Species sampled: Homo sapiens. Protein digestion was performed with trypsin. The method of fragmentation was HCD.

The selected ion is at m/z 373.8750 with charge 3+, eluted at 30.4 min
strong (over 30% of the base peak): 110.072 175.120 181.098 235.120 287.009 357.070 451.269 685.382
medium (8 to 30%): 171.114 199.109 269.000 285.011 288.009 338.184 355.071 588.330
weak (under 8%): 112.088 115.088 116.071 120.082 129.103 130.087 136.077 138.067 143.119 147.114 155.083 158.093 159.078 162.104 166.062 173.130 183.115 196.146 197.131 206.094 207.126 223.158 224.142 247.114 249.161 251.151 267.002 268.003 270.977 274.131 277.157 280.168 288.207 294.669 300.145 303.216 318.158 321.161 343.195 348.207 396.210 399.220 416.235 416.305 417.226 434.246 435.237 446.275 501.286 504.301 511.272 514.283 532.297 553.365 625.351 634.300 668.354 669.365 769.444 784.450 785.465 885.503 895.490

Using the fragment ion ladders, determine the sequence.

Precursor: m/z 373.8750; charge: 3+; neutral mass: 1118.603 Da.

Here is the y series, read from the C-terminus and starting from water plus a proton (19.018):
y1 175.120: +156.102 = R
y2 338.184: +163.064 = Y
y3 451.269: +113.085 = L/I
y4 588.330: +137.061 = H
y5 685.382: +97.052 = P
y6 784.450: +99.068 = V
y7 885.503: +101.053 = T
Final y -> MH+: 234.11 = possibly A + Y, or F + S, or H + P

Start at 1.007 (a proton) and follow the b series from the N-terminus:
b2 235.120: +234.113 = possibly A + Y, or F + S, or H + P
b4 435.237: +200.117 = possibly L/I + S, or T + V

From these steps alone: [gap 234.113]TVPHLYR. Leu and Ile weigh the same, so both are written L.

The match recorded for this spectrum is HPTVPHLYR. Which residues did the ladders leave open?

234.113: HP, 234.112 by calculation
The whole peptide comes to 1118.599 Da, against 1118.603 measured.

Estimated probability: 99%
Fragment assignments: 110.072 [Imm-H], 112.088 [Imm-R-NH3], 136.077 [Imm-Y], 158.093 [y1-NH3], 171.114 [internal PT-CO], 175.120 [y1], 181.098 [internal PT-H2O], 197.131 [internal VP], 199.109 [internal PT], 207.126 [a2], 223.158 [internal HL-CO], 235.120 [b2], 249.161 [internal LY-CO], 251.151 [internal HL], 277.157 [internal LY], 294.669 [y4²⁺], 318.158 [b3-H2O], 321.161 [y2-NH3], 338.184 [y2], 343.195 [y5²⁺], 348.207 [internal PHL], 417.226 [b4-H2O], 434.246 [y3-NH3], 435.237 [b4], 451.269 [y3], 511.272 [internal PHLY], 514.283 [b5-H2O], 588.330 [y4], 668.354 [y5-NH3], 685.382 [y5], 784.450 [y6], 885.503 [y7]